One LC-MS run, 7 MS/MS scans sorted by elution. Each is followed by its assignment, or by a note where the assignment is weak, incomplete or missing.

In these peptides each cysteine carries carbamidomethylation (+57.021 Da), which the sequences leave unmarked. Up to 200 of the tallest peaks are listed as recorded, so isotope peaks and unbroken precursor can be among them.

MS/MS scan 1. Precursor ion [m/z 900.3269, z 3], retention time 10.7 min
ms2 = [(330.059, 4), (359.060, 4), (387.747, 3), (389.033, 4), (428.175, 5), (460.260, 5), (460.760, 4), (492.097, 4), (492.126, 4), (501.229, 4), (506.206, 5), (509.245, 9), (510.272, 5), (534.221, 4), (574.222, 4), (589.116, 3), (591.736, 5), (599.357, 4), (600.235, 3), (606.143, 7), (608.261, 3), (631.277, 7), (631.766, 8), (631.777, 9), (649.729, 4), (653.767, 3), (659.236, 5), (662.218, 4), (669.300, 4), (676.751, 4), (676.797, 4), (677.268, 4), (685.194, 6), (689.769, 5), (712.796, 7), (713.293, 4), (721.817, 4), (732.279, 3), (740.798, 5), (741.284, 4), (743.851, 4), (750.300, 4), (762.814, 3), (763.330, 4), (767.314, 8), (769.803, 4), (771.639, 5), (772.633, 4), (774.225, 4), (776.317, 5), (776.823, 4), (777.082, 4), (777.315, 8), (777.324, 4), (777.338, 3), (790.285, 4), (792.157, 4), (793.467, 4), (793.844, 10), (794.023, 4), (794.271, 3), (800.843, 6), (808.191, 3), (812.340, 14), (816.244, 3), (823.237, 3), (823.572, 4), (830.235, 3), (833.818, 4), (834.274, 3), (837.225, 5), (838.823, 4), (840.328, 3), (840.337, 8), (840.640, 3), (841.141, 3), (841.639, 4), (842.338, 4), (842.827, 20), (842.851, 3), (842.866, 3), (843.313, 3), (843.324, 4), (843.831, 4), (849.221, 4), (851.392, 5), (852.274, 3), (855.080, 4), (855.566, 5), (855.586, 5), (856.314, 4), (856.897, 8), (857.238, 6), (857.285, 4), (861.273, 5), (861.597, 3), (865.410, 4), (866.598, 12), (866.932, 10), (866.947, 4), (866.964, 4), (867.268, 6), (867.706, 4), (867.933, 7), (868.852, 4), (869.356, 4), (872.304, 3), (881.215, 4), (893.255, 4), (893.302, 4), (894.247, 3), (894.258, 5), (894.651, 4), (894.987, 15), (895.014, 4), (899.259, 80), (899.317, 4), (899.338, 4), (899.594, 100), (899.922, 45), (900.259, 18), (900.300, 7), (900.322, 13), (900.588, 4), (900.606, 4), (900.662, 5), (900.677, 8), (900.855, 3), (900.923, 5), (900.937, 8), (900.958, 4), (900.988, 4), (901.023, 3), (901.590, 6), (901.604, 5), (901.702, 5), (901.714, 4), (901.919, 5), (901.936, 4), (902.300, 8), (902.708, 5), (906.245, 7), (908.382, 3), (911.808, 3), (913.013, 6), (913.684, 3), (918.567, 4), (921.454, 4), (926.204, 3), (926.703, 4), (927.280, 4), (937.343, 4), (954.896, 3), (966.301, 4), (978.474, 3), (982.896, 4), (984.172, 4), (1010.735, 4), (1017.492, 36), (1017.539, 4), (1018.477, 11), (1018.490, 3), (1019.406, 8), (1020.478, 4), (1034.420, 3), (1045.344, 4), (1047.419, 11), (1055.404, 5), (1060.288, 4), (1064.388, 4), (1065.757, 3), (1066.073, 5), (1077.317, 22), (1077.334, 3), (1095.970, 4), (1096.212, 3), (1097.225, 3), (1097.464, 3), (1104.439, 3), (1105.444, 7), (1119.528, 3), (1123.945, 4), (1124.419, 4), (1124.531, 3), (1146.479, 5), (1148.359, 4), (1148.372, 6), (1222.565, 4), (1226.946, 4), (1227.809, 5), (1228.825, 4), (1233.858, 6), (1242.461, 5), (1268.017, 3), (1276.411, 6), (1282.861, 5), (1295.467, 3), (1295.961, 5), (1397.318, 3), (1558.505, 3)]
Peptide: TDNAGDQHGGGGGGGGGAGAAGGGGGGENY[Phospho]DD [0.90]
Formula: C99H144N37O51P | Taxon: Homo sapiens
Fragment annotation: 1077.317 y11, 900.322 prec 3+, 1047.419 b28 2+, 840.337 b22 2+, 767.314 b20-H2O 2+, 906.245 y8, 606.143 y4, 1276.411 y14, 740.798 b19 2+, 900.662 prec 3+ iso1, 776.317 b20 2+, 894.651 prec-NH3 3+, 1148.359 y12, 1124.419 b13, 776.823 b20 2+ iso1, 790.285 y29 3+, 868.852 b23 2+, 982.896 b27 2+, 492.097 y3, 777.324 b20 2+ iso2, 849.221 y7, 574.222 b6, 869.356 b23 2+ iso1, 1060.288 y11-NH3, 676.751 b17 2+, 1558.505 y19-NH3, 1104.439 b29 2+, 732.279 b19-NH3 2+, 589.116 y4-NH3

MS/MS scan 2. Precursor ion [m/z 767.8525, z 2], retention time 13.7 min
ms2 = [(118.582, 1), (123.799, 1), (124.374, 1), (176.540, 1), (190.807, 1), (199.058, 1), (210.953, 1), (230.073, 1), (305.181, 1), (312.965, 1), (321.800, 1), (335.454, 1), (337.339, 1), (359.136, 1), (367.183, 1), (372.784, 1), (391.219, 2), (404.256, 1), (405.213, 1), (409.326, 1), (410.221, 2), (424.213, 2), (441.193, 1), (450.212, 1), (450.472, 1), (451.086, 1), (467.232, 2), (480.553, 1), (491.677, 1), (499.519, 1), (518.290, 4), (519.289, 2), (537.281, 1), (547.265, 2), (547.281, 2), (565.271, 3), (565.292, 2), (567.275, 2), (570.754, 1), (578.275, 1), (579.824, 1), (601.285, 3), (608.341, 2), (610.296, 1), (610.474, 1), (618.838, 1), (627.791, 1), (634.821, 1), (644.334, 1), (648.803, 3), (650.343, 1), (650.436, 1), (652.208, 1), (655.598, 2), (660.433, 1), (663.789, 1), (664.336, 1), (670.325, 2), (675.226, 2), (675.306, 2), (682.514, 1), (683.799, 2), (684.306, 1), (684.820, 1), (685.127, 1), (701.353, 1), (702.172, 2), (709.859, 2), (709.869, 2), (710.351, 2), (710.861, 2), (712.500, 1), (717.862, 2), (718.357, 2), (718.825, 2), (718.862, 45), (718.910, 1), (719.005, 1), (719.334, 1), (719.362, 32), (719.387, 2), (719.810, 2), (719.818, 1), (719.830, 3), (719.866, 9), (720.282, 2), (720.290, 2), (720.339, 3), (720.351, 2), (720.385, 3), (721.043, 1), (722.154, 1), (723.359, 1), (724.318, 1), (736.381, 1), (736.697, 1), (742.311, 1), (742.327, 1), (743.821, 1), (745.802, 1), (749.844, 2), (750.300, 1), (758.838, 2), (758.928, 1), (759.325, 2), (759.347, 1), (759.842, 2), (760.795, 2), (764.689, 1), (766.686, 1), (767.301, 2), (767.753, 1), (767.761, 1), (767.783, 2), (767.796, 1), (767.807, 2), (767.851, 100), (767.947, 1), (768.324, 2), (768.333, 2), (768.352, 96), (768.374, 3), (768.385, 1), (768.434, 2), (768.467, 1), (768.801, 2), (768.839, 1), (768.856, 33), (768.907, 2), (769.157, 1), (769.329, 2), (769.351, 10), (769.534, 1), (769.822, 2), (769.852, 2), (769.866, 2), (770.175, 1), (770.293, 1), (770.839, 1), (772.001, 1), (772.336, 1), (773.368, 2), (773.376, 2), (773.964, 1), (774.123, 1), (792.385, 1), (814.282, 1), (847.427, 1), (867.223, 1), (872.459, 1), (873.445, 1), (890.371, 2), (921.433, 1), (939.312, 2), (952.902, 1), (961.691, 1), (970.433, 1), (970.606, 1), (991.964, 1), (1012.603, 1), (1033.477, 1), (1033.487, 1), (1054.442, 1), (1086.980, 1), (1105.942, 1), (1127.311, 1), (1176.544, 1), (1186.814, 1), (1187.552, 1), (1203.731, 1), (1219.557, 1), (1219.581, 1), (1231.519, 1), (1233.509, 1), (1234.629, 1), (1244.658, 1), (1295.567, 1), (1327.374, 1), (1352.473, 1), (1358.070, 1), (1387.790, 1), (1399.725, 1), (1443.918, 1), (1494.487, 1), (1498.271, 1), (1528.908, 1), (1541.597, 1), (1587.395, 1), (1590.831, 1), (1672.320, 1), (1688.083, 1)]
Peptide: PAATSHVEGS[Phospho]GGVSAK [0.99]
Formula: C60H100N19O26P | Taxon: Homo sapiens
Fragment annotation: 767.851 prec 2+, 718.862 prec-H3PO4 2+, 518.290 y6, 565.271 b6, 547.265 b6-H2O, 683.799 y14 2+, 670.325 y15-H3PO4 2+, 759.842 prec-H2O 2+ iso2, 758.838 prec-H2O 2+, 519.289 y6 iso1, 773.376 y9-H3PO4, 759.325 prec-NH3 2+, 305.181 y3, 684.306 y14 2+ iso1, 1033.477 b12-H3PO4, 404.256 y4, 634.821 y14-H3PO4 2+, 610.296 b14-H3PO4 2+, 759.347 prec-H2O 2+ iso1, 970.433 y10, 664.336 b7, 1219.581 b14-H3PO4, 872.459 y10-H3PO4, 644.334 y8-H3PO4, 1295.567 y13, 742.311 y8

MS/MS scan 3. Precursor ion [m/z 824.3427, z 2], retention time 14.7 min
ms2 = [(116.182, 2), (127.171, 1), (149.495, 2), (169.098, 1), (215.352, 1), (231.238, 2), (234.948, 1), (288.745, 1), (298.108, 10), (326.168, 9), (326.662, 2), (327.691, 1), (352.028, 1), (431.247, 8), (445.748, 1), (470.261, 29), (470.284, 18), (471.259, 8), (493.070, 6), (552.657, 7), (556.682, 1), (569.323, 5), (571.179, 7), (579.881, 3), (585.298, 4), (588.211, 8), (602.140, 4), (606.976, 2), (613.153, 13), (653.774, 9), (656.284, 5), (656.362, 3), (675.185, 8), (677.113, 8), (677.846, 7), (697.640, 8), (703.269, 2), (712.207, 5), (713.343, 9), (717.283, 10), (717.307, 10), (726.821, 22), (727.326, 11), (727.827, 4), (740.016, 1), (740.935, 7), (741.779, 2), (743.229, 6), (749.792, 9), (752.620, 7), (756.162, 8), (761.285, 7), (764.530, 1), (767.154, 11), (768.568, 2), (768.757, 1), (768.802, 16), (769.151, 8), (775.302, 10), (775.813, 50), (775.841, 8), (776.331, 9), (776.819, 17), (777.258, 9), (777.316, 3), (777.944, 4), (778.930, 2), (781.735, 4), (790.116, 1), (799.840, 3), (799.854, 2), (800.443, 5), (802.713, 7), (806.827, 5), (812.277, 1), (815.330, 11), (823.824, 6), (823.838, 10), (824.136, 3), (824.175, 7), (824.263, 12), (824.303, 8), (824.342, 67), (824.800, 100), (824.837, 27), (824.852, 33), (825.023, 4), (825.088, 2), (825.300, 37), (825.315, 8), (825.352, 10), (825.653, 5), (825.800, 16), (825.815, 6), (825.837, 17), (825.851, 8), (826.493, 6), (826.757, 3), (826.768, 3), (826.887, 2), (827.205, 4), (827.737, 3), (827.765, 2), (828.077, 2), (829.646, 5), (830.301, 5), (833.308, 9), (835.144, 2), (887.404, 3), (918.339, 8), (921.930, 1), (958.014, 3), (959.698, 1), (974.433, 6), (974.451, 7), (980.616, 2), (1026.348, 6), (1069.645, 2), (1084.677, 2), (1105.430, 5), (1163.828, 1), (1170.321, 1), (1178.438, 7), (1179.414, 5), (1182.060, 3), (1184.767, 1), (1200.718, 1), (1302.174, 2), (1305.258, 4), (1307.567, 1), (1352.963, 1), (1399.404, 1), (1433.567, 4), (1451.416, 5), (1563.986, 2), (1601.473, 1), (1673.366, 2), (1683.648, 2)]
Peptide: LTESY[Phospho]SSSQDPPEK [0.25]
Fragment annotation: 470.261 y4, 815.330 prec-H2O 2+, 717.283 y12 2+, 713.343 y6, 326.168 b3-H2O, 761.285 b6, 974.451 y9, 1178.438 b10, 830.301 b7-H2O, 585.298 y5, 1433.567 y12, 887.404 y8

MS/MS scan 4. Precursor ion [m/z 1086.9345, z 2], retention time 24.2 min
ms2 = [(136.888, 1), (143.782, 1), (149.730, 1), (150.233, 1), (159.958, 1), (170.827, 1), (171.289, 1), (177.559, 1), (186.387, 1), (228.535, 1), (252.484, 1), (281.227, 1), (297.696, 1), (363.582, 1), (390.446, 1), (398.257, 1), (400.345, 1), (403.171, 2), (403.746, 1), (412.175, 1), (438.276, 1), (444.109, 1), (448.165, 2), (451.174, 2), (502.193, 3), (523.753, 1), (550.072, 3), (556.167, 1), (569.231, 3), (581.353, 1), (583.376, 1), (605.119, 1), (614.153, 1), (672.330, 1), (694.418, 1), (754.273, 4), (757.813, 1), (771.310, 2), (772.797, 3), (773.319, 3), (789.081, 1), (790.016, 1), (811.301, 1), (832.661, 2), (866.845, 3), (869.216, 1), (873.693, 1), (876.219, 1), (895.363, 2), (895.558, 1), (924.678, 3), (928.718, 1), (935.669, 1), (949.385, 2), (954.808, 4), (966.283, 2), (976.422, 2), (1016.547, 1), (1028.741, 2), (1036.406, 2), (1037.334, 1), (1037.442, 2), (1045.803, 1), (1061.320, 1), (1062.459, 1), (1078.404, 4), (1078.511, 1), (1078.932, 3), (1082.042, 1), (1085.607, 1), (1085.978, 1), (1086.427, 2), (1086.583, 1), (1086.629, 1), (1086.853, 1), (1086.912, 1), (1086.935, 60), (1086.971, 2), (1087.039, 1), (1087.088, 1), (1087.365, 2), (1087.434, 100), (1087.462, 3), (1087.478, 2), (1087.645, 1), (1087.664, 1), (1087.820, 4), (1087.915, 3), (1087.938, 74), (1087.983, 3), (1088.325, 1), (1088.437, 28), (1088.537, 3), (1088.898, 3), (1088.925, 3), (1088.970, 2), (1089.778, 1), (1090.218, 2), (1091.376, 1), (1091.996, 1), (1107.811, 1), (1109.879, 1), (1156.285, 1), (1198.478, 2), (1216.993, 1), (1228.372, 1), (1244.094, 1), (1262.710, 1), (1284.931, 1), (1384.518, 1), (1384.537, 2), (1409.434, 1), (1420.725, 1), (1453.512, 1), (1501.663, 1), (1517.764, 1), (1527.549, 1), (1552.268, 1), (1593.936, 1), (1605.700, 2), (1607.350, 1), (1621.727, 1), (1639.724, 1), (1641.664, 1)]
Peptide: GSRGGSGGSYGGGGSGGGY[Phospho]GGGSGSR with an M+1 precursor [0.20]; or GSRGGSGGSY[Phospho]GGGGSGGGYGGGSGSR with an M+1 precursor [0.10]; or GSRGGSGGSYGGGGS[Phospho]GGGYGGGSGSR with an M+1 precursor [0.05]; or GSRGGS[Phospho]GGSYGGGGSGGGYGGGSGSR with an M+1 precursor [0.05]
Fragment annotation, assuming the first: 1078.404 y12, 1086.427 prec 2+, 1037.442 b13

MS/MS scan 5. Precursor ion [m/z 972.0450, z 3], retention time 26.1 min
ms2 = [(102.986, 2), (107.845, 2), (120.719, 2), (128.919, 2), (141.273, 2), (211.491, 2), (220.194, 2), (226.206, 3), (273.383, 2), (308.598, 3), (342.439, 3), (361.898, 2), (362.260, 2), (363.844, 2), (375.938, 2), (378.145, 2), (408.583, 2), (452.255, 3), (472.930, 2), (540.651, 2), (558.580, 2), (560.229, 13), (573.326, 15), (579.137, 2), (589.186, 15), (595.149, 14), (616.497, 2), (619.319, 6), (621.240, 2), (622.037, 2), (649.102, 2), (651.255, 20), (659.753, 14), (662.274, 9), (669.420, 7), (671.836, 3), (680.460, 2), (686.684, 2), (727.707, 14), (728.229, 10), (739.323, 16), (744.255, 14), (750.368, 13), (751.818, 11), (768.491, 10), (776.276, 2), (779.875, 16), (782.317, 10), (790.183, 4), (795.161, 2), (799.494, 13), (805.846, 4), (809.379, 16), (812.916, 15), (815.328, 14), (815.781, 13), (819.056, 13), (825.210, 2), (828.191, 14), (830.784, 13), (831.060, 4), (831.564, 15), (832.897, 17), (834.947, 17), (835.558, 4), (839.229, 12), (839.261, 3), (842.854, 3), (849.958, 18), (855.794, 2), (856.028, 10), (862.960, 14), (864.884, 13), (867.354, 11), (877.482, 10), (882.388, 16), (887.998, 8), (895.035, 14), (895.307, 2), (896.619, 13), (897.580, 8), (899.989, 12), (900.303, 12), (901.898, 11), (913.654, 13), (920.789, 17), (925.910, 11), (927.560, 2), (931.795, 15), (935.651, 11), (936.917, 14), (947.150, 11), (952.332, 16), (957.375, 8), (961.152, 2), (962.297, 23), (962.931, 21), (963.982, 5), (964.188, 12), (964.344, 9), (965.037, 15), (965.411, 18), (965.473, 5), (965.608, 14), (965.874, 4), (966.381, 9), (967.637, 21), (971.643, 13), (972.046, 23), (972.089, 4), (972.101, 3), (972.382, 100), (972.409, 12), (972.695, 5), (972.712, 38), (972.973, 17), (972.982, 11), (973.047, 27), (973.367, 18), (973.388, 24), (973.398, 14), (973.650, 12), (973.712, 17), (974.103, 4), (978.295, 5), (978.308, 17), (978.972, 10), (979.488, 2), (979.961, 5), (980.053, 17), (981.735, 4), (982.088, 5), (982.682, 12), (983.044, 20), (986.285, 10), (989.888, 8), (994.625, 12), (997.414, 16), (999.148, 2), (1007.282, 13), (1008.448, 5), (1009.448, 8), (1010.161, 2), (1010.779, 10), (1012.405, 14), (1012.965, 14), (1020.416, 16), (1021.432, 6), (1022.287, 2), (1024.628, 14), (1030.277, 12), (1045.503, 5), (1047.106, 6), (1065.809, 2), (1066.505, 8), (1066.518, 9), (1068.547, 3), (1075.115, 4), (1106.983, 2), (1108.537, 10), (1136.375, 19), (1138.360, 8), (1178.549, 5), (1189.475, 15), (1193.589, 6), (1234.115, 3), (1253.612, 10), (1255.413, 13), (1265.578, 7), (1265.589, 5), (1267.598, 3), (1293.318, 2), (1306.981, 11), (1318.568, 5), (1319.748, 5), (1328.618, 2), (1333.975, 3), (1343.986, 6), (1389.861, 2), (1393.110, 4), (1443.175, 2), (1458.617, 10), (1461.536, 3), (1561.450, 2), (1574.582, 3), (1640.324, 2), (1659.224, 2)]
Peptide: ECPSDECGAGVFM[Oxidation]ASHFDRHY[Phospho]CGK with an M+1 precursor [0.30]; or ECPSDECGAGVFM[Oxidation]AS[Phospho]HFDRHYCGK with an M+1 precursor [0.20]
Fragment annotation, assuming the first: 589.186 b5, 744.255 y5, 867.354 y13-H2O 2+

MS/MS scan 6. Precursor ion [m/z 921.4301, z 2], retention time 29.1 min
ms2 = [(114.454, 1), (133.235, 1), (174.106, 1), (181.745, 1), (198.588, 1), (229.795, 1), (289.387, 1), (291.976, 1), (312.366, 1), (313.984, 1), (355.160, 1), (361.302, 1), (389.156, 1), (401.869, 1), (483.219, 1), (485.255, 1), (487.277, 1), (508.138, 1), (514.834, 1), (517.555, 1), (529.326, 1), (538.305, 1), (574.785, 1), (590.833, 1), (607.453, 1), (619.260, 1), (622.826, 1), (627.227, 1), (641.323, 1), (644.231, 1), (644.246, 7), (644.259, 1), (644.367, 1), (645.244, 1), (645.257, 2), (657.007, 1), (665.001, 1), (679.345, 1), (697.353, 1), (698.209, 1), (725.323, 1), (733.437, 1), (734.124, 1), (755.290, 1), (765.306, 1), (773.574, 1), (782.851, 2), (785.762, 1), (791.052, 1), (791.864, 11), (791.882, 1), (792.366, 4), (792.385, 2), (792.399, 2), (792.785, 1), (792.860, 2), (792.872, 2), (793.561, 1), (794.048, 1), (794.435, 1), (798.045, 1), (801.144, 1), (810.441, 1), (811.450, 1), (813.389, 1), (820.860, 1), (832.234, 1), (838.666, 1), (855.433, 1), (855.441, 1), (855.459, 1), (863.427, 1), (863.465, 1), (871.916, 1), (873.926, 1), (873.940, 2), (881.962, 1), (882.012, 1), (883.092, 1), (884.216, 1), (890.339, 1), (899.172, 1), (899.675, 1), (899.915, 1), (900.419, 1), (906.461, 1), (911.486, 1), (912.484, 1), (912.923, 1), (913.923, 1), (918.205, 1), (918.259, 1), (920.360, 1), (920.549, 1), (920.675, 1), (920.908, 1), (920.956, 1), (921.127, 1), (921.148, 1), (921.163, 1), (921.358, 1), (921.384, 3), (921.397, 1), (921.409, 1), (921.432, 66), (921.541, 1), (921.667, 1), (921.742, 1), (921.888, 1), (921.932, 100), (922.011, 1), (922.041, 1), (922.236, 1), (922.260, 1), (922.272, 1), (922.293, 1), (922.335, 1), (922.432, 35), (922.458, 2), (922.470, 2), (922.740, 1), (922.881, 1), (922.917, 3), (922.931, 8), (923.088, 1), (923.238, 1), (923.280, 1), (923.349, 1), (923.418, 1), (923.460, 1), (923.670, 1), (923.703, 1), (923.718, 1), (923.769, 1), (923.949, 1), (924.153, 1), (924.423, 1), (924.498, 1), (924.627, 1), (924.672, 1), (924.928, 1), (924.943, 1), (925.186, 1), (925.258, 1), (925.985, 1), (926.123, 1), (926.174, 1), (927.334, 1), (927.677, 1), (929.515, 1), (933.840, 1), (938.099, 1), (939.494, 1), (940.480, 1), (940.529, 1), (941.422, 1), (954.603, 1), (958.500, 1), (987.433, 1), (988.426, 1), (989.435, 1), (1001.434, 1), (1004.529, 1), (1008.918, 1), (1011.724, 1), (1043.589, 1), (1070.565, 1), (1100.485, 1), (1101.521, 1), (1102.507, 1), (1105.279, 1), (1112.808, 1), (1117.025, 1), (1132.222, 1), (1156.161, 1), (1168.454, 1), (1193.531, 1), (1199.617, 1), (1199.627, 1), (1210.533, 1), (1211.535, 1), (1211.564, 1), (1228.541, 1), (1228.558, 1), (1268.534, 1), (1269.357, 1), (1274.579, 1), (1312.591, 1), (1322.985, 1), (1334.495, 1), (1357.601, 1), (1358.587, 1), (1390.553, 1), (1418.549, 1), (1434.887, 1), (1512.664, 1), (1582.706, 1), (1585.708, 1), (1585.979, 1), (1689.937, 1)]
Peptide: MKPQEQLTLEPY[Phospho]ER [0.80]
Fragment annotation: 921.432 prec 2+, 791.864 y12 2+, 644.246 y4, 792.366 y12 2+ iso1, 782.851 y12-H2O 2+, 1211.535 y9-NH3, 912.923 prec-NH3 2+, 355.160 int PQE, 483.219 int PQEQ, 855.441 b7, 987.433 y7, 485.255 b4, 755.290 y5-H2O, 645.244 y4 iso1, 697.353 int PQEQLT, 1357.601 y10, 1100.485 y8, 1210.533 y9-H2O, 1582.706 y12, 627.227 y4-NH3, 725.323 b6-NH3, 1228.558 y9

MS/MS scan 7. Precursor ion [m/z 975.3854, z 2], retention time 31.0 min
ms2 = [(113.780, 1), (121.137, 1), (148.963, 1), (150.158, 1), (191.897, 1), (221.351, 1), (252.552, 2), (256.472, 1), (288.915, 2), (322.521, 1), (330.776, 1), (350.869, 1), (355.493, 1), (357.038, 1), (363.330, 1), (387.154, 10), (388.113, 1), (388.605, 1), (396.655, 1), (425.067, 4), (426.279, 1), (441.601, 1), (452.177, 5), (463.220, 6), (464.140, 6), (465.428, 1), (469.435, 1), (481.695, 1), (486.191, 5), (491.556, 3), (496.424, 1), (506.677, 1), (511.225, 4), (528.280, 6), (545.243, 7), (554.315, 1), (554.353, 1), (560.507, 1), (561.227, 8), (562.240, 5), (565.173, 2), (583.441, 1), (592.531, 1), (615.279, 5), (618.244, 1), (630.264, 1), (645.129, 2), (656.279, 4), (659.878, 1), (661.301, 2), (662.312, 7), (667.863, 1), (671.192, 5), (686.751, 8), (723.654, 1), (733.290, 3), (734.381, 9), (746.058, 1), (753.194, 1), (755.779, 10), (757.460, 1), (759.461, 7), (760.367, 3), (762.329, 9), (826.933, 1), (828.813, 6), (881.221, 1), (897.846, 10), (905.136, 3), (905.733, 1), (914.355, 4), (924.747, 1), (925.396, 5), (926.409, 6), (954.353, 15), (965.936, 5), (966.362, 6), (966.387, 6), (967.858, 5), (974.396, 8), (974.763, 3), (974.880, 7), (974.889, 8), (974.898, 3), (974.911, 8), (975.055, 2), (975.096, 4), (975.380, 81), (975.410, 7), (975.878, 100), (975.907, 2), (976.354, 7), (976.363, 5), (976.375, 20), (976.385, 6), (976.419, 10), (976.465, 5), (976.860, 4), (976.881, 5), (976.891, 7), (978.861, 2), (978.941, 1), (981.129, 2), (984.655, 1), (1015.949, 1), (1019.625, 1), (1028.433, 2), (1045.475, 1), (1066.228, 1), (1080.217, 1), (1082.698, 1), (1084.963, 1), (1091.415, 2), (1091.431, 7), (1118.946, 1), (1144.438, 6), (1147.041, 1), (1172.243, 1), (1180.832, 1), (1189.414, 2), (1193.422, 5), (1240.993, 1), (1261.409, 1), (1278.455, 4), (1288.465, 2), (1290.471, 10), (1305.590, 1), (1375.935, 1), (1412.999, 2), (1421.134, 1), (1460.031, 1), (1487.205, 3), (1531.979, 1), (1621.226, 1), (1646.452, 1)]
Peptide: YYYAVVDCDSPETAS[Phospho]K with an M+2 precursor [0.45]
Fragment annotation: 762.329 y14-H3PO4 2+, 561.227 b4, 1091.431 y10-H3PO4, 486.191 y4, 925.396 prec-H3PO4 2+, 914.355 y8, 1189.414 y10, 1288.465 y11

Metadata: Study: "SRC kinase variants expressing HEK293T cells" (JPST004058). Taxonomy: Homo sapiens. The sample: strain: HEK293T; material: cell lysate; extract: TiO2 phosphopeptide enrichment. The digesting enzyme was trypsin.